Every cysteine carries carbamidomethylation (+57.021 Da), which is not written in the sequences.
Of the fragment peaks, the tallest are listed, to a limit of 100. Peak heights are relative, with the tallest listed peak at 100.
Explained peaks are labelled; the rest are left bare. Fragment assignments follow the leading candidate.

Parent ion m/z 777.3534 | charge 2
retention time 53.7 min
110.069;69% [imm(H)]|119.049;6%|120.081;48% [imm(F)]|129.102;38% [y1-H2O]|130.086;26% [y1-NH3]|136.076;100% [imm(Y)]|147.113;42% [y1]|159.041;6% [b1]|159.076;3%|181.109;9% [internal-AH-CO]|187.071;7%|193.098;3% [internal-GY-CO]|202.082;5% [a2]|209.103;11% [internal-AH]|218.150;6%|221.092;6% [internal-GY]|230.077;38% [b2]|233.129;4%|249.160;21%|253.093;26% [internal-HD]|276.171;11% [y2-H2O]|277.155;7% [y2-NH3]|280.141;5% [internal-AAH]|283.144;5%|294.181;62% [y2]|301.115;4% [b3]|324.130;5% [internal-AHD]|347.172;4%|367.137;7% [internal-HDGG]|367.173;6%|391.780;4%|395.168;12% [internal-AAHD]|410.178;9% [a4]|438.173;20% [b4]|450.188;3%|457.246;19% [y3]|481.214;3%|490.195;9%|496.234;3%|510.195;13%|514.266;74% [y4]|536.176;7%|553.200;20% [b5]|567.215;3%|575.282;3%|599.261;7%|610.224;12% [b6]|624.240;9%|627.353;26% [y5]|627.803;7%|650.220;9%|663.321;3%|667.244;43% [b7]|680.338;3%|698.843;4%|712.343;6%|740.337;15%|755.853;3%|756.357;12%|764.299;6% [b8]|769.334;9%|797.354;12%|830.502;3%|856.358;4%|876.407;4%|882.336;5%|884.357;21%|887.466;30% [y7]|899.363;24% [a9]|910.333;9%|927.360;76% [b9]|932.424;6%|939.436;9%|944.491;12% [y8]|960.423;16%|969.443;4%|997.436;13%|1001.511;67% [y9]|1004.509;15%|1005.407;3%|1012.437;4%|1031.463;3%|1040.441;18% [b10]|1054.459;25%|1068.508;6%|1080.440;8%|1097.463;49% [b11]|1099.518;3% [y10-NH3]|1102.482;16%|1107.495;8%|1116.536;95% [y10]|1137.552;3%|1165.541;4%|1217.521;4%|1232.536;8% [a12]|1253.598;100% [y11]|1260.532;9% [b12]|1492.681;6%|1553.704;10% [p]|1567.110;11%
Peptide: [+43.0058]-DAAHDGGPYIGYFK [probable]
PTMs: carbamylation on the N-terminus | Molecular formula: C71H96N18O22 | Monoisotopic mass: 1552.6947 Da | From protein: Flagellar filament outer layer protein (flaA, A0A0B7GZY3) | Neutral mass: 1552.692 Da

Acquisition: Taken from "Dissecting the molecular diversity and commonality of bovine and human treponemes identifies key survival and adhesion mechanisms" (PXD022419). Recorded for this sample: organism: Treponema phagedenis; material: cell pellet. The proteins underwent trypsin digestion. The measurements were made on Q Exactive.